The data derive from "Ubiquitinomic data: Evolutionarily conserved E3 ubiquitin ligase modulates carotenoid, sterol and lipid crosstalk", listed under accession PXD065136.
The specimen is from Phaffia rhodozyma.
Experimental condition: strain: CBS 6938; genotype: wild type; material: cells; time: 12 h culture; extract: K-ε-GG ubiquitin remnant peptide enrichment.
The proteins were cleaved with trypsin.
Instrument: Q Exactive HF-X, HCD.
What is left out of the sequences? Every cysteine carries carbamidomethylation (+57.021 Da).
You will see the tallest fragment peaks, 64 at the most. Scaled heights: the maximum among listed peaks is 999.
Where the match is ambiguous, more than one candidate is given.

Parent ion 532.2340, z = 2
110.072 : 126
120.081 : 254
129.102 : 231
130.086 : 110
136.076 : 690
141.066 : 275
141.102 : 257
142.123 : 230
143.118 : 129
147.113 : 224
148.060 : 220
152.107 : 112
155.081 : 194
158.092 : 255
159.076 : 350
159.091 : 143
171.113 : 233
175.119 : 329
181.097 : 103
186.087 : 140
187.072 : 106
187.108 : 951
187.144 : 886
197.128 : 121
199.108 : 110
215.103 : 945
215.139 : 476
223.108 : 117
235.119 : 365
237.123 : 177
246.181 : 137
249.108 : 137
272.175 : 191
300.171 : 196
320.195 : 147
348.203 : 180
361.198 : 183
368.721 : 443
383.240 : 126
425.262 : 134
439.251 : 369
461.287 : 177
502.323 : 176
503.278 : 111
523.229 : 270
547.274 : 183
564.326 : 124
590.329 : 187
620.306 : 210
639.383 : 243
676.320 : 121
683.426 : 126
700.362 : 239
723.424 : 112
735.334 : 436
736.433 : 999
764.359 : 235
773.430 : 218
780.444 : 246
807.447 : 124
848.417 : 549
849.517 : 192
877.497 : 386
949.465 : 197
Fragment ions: 175.12: y_1 +R, 361.20: y_2 +W, 547.27: y_3 +W, 676.32: y_4 +E, 186.09: b_2 +QG, 158.09: a_2, 523.23: prec-H2O(2+), 159.09: immonium W
Matches:
1. QGSDEWWR - 90%
Chemical formula: C47H62N14O15 | Explained intensity: 10% | Bonds covered: 5 of 7 | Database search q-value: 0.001 | Protein match: Acetyl-coenzyme A synthetase (A0A0F7SUN2) | Residues: 48-55 | Neutral mass: 1062.453 Da | Residues whose order the peaks leave open: Q1-G2, S3-D4
Probably co-isolated: DVLPHLIEK/2 at m/z 532.31, with 147.11: y_1, 215.10: b_2, 502.32: y_4, 639.38: y_5, 736.43: y_6, 849.52: y_7